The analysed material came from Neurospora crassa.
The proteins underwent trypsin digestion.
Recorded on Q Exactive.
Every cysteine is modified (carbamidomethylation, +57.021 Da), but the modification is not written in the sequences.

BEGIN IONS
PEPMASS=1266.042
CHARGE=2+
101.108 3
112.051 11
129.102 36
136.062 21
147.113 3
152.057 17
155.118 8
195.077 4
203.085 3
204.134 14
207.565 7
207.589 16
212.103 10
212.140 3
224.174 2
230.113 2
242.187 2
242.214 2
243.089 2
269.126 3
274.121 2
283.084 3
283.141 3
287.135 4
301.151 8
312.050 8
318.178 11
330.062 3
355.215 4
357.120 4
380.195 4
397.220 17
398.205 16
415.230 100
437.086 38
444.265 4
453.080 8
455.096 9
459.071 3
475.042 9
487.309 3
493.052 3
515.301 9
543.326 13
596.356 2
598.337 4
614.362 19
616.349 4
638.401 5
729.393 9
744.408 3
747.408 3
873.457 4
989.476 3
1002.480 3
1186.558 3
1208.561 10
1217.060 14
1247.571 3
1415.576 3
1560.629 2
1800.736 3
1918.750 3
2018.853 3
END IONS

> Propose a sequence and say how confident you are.
KLMAATQEES[Phospho]DEEMEDAKPNGK (prob. 99%)

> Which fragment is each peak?
101.108 a1
129.102 y1-18
147.113 y1
203.085 int MA
204.134 y2
212.103 int PN
224.174 b2-18
230.113 int TQ
242.187 b2
269.126 int PNG
274.121 int MAA
301.151 y3-17
318.178 y3
355.215 b3-18
397.220 y4-18
398.205 y4-17
415.230 y4
444.265 b4
487.309 a5
515.301 b5
543.326 y5
598.337 b6-18
614.362 y6
616.349 b6
729.393 y7
744.408 b7
873.457 b8
989.476 y9
1217.060 precursor-98^2
1247.571 y11
2018.853 b18-98

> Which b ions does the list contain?
b2, b4, b5, b6, b7 and b8.

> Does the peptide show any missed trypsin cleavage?
Yes, 1; the enzyme did not cut after K1.